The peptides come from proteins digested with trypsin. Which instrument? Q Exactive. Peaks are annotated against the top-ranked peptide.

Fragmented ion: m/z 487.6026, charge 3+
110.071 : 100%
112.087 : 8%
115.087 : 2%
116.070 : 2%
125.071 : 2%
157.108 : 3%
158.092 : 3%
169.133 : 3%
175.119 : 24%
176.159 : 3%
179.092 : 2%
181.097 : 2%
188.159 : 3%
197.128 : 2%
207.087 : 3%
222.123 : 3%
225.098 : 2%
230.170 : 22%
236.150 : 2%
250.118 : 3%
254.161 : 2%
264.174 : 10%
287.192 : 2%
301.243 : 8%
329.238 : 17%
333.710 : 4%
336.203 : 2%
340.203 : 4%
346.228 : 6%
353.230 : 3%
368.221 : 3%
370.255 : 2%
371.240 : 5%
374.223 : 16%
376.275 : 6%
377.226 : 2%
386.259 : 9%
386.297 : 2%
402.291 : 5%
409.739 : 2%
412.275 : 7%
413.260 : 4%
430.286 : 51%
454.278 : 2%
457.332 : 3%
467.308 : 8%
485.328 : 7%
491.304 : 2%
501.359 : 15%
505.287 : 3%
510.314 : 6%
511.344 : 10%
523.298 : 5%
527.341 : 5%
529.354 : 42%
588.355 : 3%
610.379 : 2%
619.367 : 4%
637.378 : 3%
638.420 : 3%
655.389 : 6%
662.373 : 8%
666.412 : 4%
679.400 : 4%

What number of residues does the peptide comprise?
Number of residues: 10.

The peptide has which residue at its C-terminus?
R, that is, arginine.

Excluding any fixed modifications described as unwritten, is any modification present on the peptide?
Yes, this peptide has a TMT 6/10/11-plex tag on the N-terminus and phosphorylation on T6.

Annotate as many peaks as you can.
110.071: imm. H, 112.087: imm. R-NH3, 157.108: y1-H2O, 158.092: y1-NH3, 169.133: internal PV-CO, 175.119: y1, 197.128: internal PV, 207.087: internal HS-H2O, 225.098: internal HS, 230.170: tag ion, 264.174: y4^2, 301.243: a1, 329.238: b1, 333.710: b4^2, 353.230: internal PVR, 368.221: b5-H2O^2, 377.226: b5^2, 402.291: a2, 412.275: b2-H2O, 413.260: y3-NH3, 430.286: b2, 501.359: a3, 510.314: y4-NH3, 511.344: b3-H2O, 527.341: y4, 529.354: b3, 610.379: y5-H3PO4, 638.420: a4, 666.412: b4

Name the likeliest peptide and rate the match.
(tmt)-VTVHST(ph)PVRR - 90%; or (tmt)-VTVHS(ph)TPVRR - 10%
Same sequence; the site is what is uncertain.

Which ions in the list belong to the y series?
y1 and y4.

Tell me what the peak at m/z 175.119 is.
m/z 175.119 is y1: the last residue (R), charge 1+.

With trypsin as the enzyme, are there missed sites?
Total missed: 1 (after R9).

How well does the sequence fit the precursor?
The deviation from the calculated m/z of 487.6027 is -0.3 ppm.